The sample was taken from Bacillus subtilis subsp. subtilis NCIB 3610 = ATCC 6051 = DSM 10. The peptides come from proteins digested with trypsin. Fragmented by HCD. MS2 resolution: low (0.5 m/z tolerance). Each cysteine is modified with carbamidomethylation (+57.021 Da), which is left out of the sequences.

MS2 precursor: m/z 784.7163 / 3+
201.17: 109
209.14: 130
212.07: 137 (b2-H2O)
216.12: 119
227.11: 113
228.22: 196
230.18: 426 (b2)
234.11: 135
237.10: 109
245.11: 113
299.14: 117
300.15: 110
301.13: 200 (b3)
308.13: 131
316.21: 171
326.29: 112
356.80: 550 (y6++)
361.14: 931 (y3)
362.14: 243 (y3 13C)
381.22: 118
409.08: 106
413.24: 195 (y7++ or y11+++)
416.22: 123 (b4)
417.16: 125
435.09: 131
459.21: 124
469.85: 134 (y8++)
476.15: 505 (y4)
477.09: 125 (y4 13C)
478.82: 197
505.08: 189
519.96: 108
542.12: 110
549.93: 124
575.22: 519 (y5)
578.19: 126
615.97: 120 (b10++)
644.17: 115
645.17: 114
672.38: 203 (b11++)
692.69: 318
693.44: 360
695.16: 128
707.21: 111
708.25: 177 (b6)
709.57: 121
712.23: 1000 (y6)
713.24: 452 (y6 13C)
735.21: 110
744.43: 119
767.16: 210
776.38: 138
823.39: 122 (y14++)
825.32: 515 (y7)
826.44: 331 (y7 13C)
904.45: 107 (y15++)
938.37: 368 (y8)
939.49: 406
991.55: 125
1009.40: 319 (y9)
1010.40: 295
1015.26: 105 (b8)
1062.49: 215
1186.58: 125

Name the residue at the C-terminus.
Arginine, symbol R.

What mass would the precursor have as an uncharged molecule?
Taking the proton mass 1.00728 off the m/z and then multiplying by 3 gives 2351.127 Da.

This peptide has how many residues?
20 residues.

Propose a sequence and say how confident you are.
TKADEYCFTNLALIHVDGER [almost certain, 99%]